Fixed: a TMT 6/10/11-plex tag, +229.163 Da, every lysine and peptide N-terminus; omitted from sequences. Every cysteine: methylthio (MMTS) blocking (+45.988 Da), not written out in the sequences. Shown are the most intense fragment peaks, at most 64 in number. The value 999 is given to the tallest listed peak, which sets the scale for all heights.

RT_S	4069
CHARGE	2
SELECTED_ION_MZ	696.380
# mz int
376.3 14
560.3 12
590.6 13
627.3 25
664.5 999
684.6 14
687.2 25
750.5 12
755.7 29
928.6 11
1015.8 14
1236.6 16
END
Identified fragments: 376.3 = y1 +K | 590.6 = y3 +TI
Call: M(ox)CYLTIK (90%)
Formula: C56[13C]8H108N10[15N]2O15S3
Monoisotopic mass: 1390.7428 Da
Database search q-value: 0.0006
Neutral mass: 1390.745 Da
Residues the ladder does not order: M1-L4, T5-I6

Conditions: The biological material was derived from Homo sapiens. Conditions of this sample: material: decellularised tumour scaffold; clinical group: myxoid liposarcoma. The protease here was trypsin. The mass spectrometer used was Orbitrap Fusion, with CID as the fragmentation method. Fragment masses are of low resolution, good to about 0.5 m/z.